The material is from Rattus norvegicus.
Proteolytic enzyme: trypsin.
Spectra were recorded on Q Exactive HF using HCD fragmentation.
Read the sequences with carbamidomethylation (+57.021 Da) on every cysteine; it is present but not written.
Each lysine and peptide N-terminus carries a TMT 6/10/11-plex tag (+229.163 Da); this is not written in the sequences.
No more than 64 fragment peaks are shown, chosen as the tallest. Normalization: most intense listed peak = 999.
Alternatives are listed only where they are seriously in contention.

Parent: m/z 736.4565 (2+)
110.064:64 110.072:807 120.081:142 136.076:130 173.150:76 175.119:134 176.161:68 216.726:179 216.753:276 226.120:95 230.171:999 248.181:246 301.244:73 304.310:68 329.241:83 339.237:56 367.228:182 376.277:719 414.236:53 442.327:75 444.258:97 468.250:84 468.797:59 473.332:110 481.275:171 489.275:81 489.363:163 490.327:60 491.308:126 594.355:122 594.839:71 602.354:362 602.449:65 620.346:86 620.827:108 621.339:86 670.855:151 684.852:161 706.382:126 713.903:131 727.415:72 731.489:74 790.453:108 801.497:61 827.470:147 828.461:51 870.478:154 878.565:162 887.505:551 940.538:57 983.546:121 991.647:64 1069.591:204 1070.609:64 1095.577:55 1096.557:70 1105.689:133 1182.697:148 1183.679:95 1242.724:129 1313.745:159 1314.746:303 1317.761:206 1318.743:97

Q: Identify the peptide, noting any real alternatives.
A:
#1 HNIFEILK | confident

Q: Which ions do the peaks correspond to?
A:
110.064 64 unknown
110.072 807 immonium H
120.081 142 immonium F
136.076 130 unknown
173.150 76 unknown
175.119 134 unknown
176.161 68 unknown
216.726 179 unknown
216.753 276 unknown
226.120 95 unknown
230.171 999 whole tag
248.181 246 unknown
301.244 73 unknown
304.310 68 unknown
329.241 83 unknown
339.237 56 a1
367.228 182 b1
376.277 719 y1
414.236 53 unknown
442.327 75 unknown
444.258 97 unknown
468.250 84 unknown
468.797 59 unknown
473.332 110 unknown
481.275 171 b2
489.275 81 unknown
489.363 163 y2
490.327 60 unknown
491.308 126 unknown
594.355 122 b3
594.839 71 unknown
602.354 362 unknown
602.449 65 y3
620.346 86 unknown
620.827 108 unknown
621.339 86 unknown
670.855 151 unknown
684.852 161 unknown
706.382 126 unknown
713.903 131 unknown
727.415 72 unknown
731.489 74 y4
790.453 108 unknown
801.497 61 unknown
827.470 147 unknown
828.461 51 unknown
870.478 154 b5
878.565 162 y5
887.505 551 unknown
940.538 57 unknown
983.546 121 b6
991.647 64 y6
1069.591 204 unknown
1070.609 64 unknown
1095.577 55 unknown
1096.557 70 unknown
1105.689 133 y7
1182.697 148 unknown
1183.679 95 unknown
1242.724 129 unknown
1313.745 159 unknown
1314.746 303 unknown
1317.761 206 unknown
1318.743 97 unknown

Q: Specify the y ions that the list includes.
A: y1, y2, y3, y4, y5, y6 and y7.

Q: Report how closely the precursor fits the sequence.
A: Calculated m/z: 736.4555; error: +1.4 ppm.

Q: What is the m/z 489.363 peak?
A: The signal at m/z 489.363 corresponds to y2, namely the last 2 residues (LK), charge 1+.